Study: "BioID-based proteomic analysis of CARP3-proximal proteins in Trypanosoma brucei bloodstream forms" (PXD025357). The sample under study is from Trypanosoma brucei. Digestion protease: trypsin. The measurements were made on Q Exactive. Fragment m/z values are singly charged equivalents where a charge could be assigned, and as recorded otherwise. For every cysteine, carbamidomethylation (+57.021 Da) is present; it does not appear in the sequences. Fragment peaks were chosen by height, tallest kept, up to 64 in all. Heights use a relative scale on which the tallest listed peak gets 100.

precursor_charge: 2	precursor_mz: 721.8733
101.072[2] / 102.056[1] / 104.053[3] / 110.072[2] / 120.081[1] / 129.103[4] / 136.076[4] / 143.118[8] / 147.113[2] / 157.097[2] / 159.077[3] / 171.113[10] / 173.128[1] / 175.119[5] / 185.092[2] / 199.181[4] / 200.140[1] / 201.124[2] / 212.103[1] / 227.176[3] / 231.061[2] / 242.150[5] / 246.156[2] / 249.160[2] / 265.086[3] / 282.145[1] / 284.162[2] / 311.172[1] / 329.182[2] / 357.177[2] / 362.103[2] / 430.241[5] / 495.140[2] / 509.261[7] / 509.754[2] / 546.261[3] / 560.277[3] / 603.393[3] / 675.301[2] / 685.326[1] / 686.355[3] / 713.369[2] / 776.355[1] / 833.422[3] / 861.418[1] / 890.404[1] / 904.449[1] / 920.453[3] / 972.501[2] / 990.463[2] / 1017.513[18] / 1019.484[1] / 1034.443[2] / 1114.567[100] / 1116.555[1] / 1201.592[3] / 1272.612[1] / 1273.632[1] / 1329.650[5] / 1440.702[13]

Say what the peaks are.
175.12: y(1) | 430.24: y(4) | 686.36: y(7) | 833.42: y(8) | 920.45: y(9) | 1017.51: y(10) | 509.26: y(10) 2+ | 1114.57: y(11) | 1201.59: y(12) | 1272.61: y(13) | 171.11: b(2) | 242.15: b(3) | 329.18: b(4) | 311.17: b(4)-H2O | 143.12: a(2) | 713.37: prec-NH3 2+ | 157.10: int. SP-CO | 159.08: int. AS | 185.09: int. SP | 282.15: int. SPP | 101.07: imm Q | 120.08: imm F

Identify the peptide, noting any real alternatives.
AVASPPSFQGAPASR, probability 0.99

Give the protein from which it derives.
Uncharacterized protein (Tb03.27F10.730, Q57WV9), residues 347 to 361.

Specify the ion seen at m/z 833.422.
m/z: 833.422 | Ion: y(8) | Description: the last 8 residues (FQGAPASR), charge 1+

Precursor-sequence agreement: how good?
The deviation from the calculated m/z of 721.8730 is +0.5 ppm.